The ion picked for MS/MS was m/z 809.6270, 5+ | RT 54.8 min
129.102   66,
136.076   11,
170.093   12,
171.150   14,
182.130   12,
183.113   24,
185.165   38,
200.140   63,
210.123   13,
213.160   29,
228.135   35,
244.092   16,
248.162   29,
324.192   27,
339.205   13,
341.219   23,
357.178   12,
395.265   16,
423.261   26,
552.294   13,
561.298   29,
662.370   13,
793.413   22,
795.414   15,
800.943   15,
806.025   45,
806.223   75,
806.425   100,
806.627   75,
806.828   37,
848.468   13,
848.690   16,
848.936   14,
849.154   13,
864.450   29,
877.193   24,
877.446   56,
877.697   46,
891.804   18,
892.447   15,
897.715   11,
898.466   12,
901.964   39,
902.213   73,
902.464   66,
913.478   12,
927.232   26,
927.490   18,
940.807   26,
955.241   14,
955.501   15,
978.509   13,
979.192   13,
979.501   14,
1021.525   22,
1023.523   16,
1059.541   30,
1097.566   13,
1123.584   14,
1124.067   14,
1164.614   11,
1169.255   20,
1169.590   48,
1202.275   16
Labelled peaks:
- 248.162: y2 +TK
- 662.370: y6
- 793.413: y7 +M
- 864.450: y8 +A
- 561.298: y10^2 +EK
- 913.478: y16^2
- 1023.523: y18^2 +GY
- 940.807: y25^3
- 978.509: y26^3 +I
- 1059.541: y28^3 +DQ
- 1169.255: y31^3 +DTL
- 1202.275: y32^3 +V
- 228.135: b2 +QV
- 341.219: b3 +L
- 129.102: y1-H2O
- 552.294: y10-H2O^2
- 210.123: b2-H2O
- 324.192: b3-NH3
- 423.261: b4-NH3
- 200.140: a2
- 806.025: precursor-H2O^5
- 806.223: precursor-NH3^5
- 357.178: int LDQ
- 136.076: imm. Y
- 806.425: precursor-NH3^5+i
- 806.627: precursor-NH3^5+2i
- 806.828: precursor-NH3^5+3i
- 1169.590: y31^3+i
Call: QVLVVDTLDQIFGKLEAEGYAKIYNDEKAMATIETK - 0.90
Modifications: none
Chemical formula: C181H291N43O59S
Monoisotopic mass: 4043.0813 Da
Precursor mass error: +4.3 ppm
Share of listed intensity explained: 54%
Cleavages seen: 14 of 35
Protein: Small ribosomal subunit protein eS24 (rps24e, P61193)
Protein positions: 48-83
Organism: Methanococcus maripaludis
Observed mass: 4043.099 Da
Order taken from the database: Q1-V2, D6-L8, D9-Q10, F12-E18, G19-Y20, A21-D26, E27-K28, A31-E34, T35-K36

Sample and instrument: The study covers Nitratidesulfovibrio vulgaris str. Hildenborough and Methanococcus maripaludis S2. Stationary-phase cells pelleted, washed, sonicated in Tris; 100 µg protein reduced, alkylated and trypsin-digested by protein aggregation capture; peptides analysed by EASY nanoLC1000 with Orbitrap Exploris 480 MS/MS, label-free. Recorded for this sample: treatment: monoculture; material: whole cells; medium: CCMA medium, anaerobic, 37 °C; time: stationary phase. The proteins had been digested by trypsin. Peptides were fragmented with HCD and the spectra were recorded on Orbitrap Exploris 480.